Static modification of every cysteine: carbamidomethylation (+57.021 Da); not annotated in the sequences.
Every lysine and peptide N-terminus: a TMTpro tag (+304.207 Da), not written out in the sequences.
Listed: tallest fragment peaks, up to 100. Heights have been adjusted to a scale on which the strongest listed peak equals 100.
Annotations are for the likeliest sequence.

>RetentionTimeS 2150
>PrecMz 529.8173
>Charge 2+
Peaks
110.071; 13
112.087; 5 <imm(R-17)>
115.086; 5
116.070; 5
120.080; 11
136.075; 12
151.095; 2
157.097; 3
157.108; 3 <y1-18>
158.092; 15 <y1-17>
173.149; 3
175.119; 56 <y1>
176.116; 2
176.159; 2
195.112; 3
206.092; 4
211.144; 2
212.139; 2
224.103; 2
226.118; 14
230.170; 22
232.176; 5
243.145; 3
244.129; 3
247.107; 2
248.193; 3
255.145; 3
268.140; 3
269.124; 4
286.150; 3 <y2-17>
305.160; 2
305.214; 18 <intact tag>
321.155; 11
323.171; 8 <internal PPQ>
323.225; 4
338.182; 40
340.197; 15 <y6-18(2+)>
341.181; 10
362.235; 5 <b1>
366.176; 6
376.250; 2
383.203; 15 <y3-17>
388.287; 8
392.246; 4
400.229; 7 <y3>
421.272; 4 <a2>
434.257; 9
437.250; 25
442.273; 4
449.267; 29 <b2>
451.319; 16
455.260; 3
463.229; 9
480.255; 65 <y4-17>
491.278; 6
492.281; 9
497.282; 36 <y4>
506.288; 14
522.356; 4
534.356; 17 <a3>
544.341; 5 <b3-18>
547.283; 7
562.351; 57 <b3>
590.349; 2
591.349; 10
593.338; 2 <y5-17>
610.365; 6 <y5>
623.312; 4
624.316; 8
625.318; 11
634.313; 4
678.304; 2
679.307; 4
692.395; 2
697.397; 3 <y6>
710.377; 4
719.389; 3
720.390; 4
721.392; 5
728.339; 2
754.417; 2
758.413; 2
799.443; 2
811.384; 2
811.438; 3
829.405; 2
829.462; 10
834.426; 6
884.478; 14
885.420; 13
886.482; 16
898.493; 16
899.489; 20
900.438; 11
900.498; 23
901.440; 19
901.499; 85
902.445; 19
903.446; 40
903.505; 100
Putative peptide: GSLPPQR
Confidence: high, 95%
Competing matches: nothing close
Elemental formula: C40[13C]7H80N12[15N]2O13
Cleavages seen: 5 of 6
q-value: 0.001
Species: Mus musculus
Residues whose order the peaks leave open: P5-Q6

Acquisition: Sample: Mus musculus. Sample details: material: chondrocytes; extract: total protein (unenriched); fraction: 11. Protease: trypsin. Instrument: Orbitrap Fusion Lumos.